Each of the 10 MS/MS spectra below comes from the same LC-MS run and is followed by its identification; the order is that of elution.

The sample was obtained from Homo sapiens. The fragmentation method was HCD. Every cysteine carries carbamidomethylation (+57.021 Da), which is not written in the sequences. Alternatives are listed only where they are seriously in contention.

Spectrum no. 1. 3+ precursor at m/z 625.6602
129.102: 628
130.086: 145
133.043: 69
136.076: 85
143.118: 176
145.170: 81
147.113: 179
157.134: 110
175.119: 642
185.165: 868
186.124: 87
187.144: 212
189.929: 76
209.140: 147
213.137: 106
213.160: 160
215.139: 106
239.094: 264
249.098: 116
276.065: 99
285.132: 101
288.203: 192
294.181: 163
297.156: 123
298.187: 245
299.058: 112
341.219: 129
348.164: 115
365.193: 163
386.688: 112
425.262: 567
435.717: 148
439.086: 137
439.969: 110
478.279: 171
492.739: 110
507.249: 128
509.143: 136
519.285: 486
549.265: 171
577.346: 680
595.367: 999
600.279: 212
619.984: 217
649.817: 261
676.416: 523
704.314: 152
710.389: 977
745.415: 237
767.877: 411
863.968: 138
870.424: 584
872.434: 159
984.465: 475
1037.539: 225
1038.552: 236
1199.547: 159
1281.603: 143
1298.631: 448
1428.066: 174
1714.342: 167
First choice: LVQHVVSQNCDGLHLR (prob. 0.99)
Calculated monoisotopic mass: 1873.9581 Da
Marked peaks:
- 595.37: y5
- 710.39: y6
- 185.17: a2
- 577.35: b5
- 175.12: y1
- 870.42: y7
- 425.26: y3
- 676.42: b6
- 984.47: y8
- 1298.63: y11
- 767.88: y13^2
- 649.82: y11^2
- 298.19: y5^2
- 619.98: precursor-NH3^3
- 600.28: y10^2
- 288.20: y2
- 478.28: b4
- 365.19: internal VQH
- 213.16: b2
- 872.43: y15-H2O^2
- 1199.55: y10
- 435.72: y7^2
- 1281.60: y11-NH3
- 341.22: b3
- 492.74: y8^2
- 213.14: y3^2
- 276.07: internal CD
- 133.04: immonium C(cam)

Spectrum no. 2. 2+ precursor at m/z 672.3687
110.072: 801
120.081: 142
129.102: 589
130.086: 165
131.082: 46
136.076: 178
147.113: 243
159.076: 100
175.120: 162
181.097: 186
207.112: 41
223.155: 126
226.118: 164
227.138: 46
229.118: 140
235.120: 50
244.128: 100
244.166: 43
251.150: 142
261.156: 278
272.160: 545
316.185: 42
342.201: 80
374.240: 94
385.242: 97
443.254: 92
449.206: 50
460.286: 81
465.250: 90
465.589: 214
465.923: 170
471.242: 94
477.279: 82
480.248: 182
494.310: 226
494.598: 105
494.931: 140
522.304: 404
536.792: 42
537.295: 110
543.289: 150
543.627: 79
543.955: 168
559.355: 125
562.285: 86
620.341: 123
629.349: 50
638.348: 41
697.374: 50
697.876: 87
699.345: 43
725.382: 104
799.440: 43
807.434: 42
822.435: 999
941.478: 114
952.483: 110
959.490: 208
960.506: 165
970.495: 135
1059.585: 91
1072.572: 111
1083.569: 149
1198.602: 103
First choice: SAILHPSTYLNK (prob. 0.99)
Calculated monoisotopic mass: 1342.7245 Da
Marked peaks:
- 822.44: y7
- 110.07: immonium H
- 129.10: y1-H2O
- 272.16: b3
- 522.30: b5
- 261.16: y2
- 147.11: y1
- 494.31: a5
- 959.49: y8
- 480.25: y8^2
- 136.08: immonium Y
- 130.09: y1-NH3
- 1083.57: b10
- 251.15: internal LH
- 970.50: b9
- 223.16: internal LH-CO
- 620.34: y5-H2O
- 941.48: y8-H2O
- 1072.57: y9
- 952.48: b9-H2O
- 537.30: y4
- 725.38: y6
- 244.13: y2-NH3
- 159.08: b2
- 385.24: b4
- 471.24: y8-H2O^2
- 374.24: y3
- 562.29: internal PSTYL
- 235.12: internal HP
- 131.08: a2
- 244.17: a3
- 807.43: b8
- 536.79: y9^2
- 638.35: y5

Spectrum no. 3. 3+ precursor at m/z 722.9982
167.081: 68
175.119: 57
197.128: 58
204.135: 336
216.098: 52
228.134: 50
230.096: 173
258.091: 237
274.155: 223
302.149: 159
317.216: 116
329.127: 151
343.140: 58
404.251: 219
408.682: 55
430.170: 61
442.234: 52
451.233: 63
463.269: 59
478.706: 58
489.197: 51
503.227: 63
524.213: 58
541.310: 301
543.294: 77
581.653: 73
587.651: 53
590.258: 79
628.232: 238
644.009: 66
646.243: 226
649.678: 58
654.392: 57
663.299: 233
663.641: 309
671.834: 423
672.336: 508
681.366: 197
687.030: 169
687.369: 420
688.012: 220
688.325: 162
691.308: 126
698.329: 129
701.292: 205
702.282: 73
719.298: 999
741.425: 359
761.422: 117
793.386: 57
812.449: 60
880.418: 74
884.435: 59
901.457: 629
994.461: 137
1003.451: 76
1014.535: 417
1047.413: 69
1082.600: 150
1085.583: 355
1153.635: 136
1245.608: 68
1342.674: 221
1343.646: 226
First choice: (+42.01)-M(+15.99)AFGGSSEPCALCSLHSIGK (prob. 0.90)
Calculated monoisotopic mass: 2165.9544 Da
Marked peaks:
- 901.46: y8
- 672.34: y12^2 13C
- 671.83: y12^2
- 1014.54: y9
- 741.43: y7
- 1085.58: y10
- 204.14: y2
- 541.31: y5
- 1342.67: y12
- 404.25: y4
- 329.13: internal PCA
- 317.22: y3
- 543.29: y10^2
- 880.42: y17^2
- 1245.61: y11
- 451.23: y8^2
- 884.44: y8-NH3
- 654.39: y6
- 442.23: y8-H2O^2

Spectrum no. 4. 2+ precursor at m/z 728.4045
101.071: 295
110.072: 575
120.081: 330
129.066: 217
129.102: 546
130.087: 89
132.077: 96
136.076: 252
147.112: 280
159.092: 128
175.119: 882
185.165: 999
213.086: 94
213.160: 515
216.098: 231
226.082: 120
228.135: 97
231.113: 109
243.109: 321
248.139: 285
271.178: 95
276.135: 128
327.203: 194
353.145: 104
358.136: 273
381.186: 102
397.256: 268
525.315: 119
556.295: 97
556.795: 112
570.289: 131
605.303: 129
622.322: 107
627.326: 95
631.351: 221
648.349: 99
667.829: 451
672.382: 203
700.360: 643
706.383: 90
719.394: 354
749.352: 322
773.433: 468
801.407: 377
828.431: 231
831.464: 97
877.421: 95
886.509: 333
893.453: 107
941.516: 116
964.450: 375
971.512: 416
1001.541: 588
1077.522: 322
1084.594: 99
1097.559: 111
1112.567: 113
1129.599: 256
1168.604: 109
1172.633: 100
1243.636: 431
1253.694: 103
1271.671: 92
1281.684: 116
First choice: VLNQDLTFQHIK (prob. 0.99)
Calculated monoisotopic mass: 1454.7882 Da
Marked peaks:
- 185.17: a2
- 1001.54: y8
- 110.07: immonium H
- 129.10: y1-H2O
- 213.16: b2
- 773.43: y6
- 1243.64: y10
- 719.39: precursor-H2O^2
- 886.51: y7
- 120.08: immonium F
- 243.11: internal NQ
- 101.07: immonium Q
- 248.14: internal FQ-CO
- 147.11: y1
- 358.14: internal NQD
- 397.26: y3
- 1129.60: y9
- 672.38: y5
- 327.20: b3
- 570.29: b5
- 276.14: internal FQ
- 525.32: y4
- 1112.57: y9-NH3
- 556.80: y9-NH3^2
- 622.32: y10^2
- 556.30: y9-H2O^2
- 228.14: internal LN
- 130.09: y1-NH3

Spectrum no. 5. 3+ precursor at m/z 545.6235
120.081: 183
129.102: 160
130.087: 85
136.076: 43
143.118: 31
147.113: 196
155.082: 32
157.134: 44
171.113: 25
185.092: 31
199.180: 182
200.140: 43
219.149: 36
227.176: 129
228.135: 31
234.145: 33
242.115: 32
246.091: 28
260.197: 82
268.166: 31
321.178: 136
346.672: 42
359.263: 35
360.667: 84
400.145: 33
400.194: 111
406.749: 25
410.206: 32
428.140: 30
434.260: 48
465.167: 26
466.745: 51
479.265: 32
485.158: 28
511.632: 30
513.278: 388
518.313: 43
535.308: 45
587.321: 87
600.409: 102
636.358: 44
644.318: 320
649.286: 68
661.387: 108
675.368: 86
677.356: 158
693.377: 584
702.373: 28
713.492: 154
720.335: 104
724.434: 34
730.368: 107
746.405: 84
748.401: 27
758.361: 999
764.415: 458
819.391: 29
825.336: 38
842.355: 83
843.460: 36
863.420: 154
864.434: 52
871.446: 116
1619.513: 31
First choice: RQDLMNIAGTTLSSK (prob. 0.99)
Calculated monoisotopic mass: 1633.8458 Da
Marked peaks:
- 758.36: b6
- 693.38: y7
- 764.42: y8
- 513.28: b4
- 644.32: b5
- 147.11: y1
- 129.10: y1-H2O
- 321.18: y3
- 871.45: b7
- 400.19: b3
- 730.37: a6
- 675.37: y7-H2O
- 130.09: y1-NH3
- 746.41: y8-H2O
- 434.26: y4
- 535.31: y5
- 636.36: y6
- 200.14: internal NI-CO
- 234.15: y2
- 228.14: internal NI
- 246.09: internal MN

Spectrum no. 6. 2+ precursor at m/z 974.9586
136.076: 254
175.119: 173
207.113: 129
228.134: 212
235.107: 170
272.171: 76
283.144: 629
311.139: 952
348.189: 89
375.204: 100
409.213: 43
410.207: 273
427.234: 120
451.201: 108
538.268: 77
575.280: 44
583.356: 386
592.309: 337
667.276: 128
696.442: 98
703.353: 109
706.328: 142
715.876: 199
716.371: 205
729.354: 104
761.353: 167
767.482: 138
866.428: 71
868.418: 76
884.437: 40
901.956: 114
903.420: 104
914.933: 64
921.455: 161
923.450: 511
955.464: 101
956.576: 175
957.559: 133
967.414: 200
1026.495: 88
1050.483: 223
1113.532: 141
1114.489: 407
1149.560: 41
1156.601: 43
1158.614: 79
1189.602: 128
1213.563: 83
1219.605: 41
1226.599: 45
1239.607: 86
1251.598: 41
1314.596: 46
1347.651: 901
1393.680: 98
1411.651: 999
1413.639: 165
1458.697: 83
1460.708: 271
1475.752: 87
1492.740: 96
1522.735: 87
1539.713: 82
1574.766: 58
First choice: YFVQPTVFSNVTDEM(+15.99)R (prob. 0.99)
Calculated monoisotopic mass: 1947.9037 Da
Marked peaks:
- 1411.65: y12
- 311.14: b2
- 1347.65: y12-CH4SO
- 283.14: a2
- 1114.49: y9
- 410.21: b3
- 136.08: immonium Y
- 1050.48: y9-CH4SO
- 228.13: internal VQ
- 967.41: y8
- 175.12: y1
- 235.11: internal FS
- 761.35: y13-H2O^2
- 706.33: y12^2
- 207.11: internal FS-CO
- 667.28: y5
- 451.20: y3
- 903.42: y8-CH4SO
- 375.20: internal FVQ
- 348.19: internal TVF
- 1213.56: y10
- 1539.71: y13
- 538.27: b4
- 1314.60: y11
- 1149.56: y10-CH4SO
- 884.44: y15-H2O^2

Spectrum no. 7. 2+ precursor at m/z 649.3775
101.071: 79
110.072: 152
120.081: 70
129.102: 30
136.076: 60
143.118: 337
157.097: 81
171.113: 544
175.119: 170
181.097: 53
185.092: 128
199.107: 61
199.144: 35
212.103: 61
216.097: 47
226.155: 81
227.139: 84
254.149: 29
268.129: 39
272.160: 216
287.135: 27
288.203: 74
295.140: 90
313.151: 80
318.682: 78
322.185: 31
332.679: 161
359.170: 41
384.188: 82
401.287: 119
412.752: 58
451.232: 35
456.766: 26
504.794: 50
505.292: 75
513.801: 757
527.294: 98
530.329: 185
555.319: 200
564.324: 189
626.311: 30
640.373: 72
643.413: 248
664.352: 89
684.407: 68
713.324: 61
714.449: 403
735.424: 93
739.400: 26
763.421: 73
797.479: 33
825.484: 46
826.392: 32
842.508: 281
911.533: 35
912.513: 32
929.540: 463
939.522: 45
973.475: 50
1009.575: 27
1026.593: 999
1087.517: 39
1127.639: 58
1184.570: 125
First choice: GLTPSQALEIIR (prob. 0.99)
Calculated monoisotopic mass: 1296.7402 Da
Marked peaks:
- 1026.59: y9
- 513.80: y9^2
- 171.11: b2
- 929.54: y8
- 714.45: y6
- 143.12: a2
- 842.51: y7
- 643.41: y5
- 272.16: b3
- 555.32: y10-H2O^2
- 564.32: y10^2
- 530.33: y4
- 175.12: y1
- 185.09: internal PS
- 401.29: y3
- 295.14: internal PSQ-H2O
- 384.19: internal PSQA
- 157.10: internal PS-CO
- 313.15: internal PSQ
- 101.07: immonium Q
- 505.29: y9-NH3^2
- 288.20: y2
- 640.37: precursor-H2O^2
- 199.11: internal TP
- 1127.64: y10
- 412.75: y7-H2O^2
- 181.10: internal TP-H2O
- 504.79: y9-H2O^2
- 216.10: internal SQ
- 825.48: y7-NH3
- 911.53: y8-H2O
- 912.51: y8-NH3
- 626.31: internal PSQALE
- 254.15: b3-H2O
- 1009.58: y9-NH3
- 287.14: internal SQA
- 456.77: y8-NH3^2

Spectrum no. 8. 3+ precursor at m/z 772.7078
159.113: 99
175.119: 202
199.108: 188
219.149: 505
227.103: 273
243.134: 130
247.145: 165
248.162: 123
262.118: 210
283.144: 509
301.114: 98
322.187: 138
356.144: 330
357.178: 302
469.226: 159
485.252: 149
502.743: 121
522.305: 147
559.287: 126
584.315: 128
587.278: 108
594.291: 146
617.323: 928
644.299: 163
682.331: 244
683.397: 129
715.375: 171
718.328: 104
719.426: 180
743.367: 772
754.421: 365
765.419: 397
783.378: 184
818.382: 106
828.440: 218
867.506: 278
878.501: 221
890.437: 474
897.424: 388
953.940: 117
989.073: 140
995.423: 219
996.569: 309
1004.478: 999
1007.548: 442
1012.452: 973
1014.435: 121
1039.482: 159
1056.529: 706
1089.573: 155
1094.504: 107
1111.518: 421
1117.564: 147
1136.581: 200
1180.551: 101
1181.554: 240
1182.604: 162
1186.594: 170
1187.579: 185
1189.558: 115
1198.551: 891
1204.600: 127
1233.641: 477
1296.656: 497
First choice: SVREDGVFNISVDNTCSLFR selected as M+1 (prob. 0.90)
Calculated monoisotopic mass: 2314.1012 Da
Marked peaks:
- 1004.48: b9
- 1012.45: y8
- 1198.55: y10
- 743.37: b7
- 890.44: b8
- 1111.52: y9
- 897.42: y7
- 682.33: y5
- 1181.55: y10-H2O 13C
- 995.42: y8-NH3
- 262.12: internal FN
- 175.12: y1
- 1187.58: b11-NH3
- 783.38: y6
- 715.38: a7
- 1186.59: b11-H2O
- 644.30: b6
- 1089.57: a10
- 1117.56: b10
- 522.31: y4
- 594.29: b11-NH3^2
- 322.19: y2
- 1204.60: b11
- 559.29: b10^2
- 502.74: b9^2
- 587.28: b5
- 1180.55: y10-H2O
- 159.11: a2
Another precursor seems to contribute: FVDGQEIAVVYFR (2+), giving b2 247.15, y3 485.25, y4 584.32, y6 754.42, y7 867.51, y11 1296.66

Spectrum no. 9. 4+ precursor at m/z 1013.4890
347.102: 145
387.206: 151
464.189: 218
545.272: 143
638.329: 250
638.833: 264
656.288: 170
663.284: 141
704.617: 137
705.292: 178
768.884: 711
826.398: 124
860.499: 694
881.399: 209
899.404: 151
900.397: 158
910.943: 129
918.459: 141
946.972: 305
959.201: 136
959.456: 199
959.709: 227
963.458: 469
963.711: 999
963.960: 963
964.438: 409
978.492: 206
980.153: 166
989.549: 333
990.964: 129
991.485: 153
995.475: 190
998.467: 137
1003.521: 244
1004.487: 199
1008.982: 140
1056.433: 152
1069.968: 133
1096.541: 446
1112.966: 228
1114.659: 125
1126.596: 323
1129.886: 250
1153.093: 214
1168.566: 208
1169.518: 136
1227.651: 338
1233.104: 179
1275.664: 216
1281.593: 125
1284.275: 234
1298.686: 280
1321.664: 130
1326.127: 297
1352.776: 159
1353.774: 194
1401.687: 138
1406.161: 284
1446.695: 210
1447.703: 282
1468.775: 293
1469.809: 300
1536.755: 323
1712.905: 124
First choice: AQPNHDPNTHHCLCGADADLIMLGLATHEPNFTIIR selected as M+1 (prob. 0.90)
Calculated monoisotopic mass: 4048.9095 Da
Marked peaks:
- 963.71: y34^4 13C
- 963.96: y34^4 13C2
- 860.50: y7
- 963.46: y34^4
- 1227.65: y10
- 989.55: y8
- 1126.60: y9
- 1468.78: y13
- 1298.69: y11
- 1129.89: y30^3
- 1284.28: y34^3
- 1112.97: b20^2
- 464.19: internal PNHD
- 995.48: y35^4
- 705.29: b12^2
- 980.15: y26^3
- 1056.43: b19^2
- 663.28: b6
- 1008.98: precursor-NH3^4
- 704.62: b19^3
- 1169.52: b21^2
- 1712.91: y15

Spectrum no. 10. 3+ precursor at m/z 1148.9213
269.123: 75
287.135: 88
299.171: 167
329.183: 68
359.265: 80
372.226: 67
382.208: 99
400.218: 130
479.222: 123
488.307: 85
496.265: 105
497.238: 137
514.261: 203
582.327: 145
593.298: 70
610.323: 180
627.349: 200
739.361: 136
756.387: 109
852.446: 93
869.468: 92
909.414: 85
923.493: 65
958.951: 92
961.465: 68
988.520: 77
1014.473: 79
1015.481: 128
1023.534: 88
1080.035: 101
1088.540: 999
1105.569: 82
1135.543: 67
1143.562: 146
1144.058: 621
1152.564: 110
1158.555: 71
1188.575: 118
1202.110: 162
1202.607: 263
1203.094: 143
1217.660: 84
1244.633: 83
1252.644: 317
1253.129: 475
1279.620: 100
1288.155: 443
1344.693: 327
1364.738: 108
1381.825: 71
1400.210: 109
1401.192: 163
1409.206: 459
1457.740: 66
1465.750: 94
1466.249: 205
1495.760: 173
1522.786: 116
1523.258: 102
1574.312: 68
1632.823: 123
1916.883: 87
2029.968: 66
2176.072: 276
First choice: LNATNIELATVQPGQNFHMFTKEELEEVIK selected as M+1 (prob. 0.90)
Calculated monoisotopic mass: 3442.7443 Da
Marked peaks:
- 1088.54: y18^2
- 1144.06: y19-NH3^2
- 1409.21: y24^2
- 1288.16: y22^2
- 1344.69: y23^2
- 2176.07: y18
- 1202.61: y20^2 13C
- 1466.25: y25^2 13C
- 514.26: b5
- 627.35: b6
- 610.32: b6-NH3
- 1495.76: y12
- 299.17: b3
- 1202.11: y20^2
- 1143.56: y19-H2O^2
- 497.24: b5-NH3
- 739.36: b7-NH3
- 400.22: b4
- 1632.82: y13
- 1522.79: y26^2
- 1152.56: y19^2
- 756.39: b7
- 1400.21: y24-H2O^2
- 1364.74: y11
- 1080.04: y18-NH3^2
- 1279.62: y22-NH3^2
- 382.21: b4-H2O
- 1465.75: y25^2
- 852.45: b8-NH3
- 869.47: b8
- 287.14: internal NAT
- 1023.53: b10-H2O
- 488.31: y4
- 1217.66: y10
- 359.27: y3
- 988.52: y8
- 269.12: internal NAT-H2O
- 329.18: internal TNI
- 372.23: a4